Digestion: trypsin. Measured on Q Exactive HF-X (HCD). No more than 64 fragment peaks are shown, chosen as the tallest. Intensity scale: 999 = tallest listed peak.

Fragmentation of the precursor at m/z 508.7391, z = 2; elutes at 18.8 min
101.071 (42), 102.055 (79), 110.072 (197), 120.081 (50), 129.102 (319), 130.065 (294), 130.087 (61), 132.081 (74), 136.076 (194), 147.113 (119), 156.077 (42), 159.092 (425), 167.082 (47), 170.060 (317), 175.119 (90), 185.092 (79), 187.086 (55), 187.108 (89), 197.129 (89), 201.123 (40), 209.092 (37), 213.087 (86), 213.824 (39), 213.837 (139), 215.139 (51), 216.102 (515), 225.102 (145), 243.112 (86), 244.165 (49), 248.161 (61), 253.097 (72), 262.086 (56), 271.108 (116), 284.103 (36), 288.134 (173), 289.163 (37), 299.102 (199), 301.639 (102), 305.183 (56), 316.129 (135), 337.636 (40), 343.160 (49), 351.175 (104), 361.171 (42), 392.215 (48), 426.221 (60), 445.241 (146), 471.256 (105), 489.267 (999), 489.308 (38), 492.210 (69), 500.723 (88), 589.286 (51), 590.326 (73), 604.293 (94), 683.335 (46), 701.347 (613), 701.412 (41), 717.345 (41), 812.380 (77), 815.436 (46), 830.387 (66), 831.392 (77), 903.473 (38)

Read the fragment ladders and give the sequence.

Converting the precursor at m/z 508.7391 (2+) to neutral mass gives 1015.464 Da.

y series | from C-terminus | start H2O + H+ (19.018):
y1 147.113: +128.095 = K
y2 248.161: +101.048 = T
y3 305.183: +57.022 = G
y4 392.215: +87.032 = S
y5 489.267: +97.052 = P
y6 604.293: +115.026 = D
y7 701.347: +97.054 = P
y8 830.387: +129.040 = E
Step from the final y ion to the whole peptide (MH+): 186.08 = W

Sequence matched: WEPDPSGTK (theoretical mass 1015.461 Da).

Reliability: 99%
Peak annotations:
- 489.267: y5
- 701.347: y7
- 159.092: Imm-W
- 129.102: y1-H2O
- 288.134: a2
- 316.129: b2
- 147.113: y1
- 471.256: y5-H2O
- 351.175: y7++
- 604.293: y6
- 213.087: internal PD
- 102.055: Imm-E
- 185.092: internal PS
- 812.380: y8-H2O
- 830.387: y8
- 248.161: y2
- 130.087: y1-NH3
- 305.183: y3
- 343.160: internal PSGT
- 392.215: y4
- 167.082: internal PS-H2O
- 683.335: y7-H2O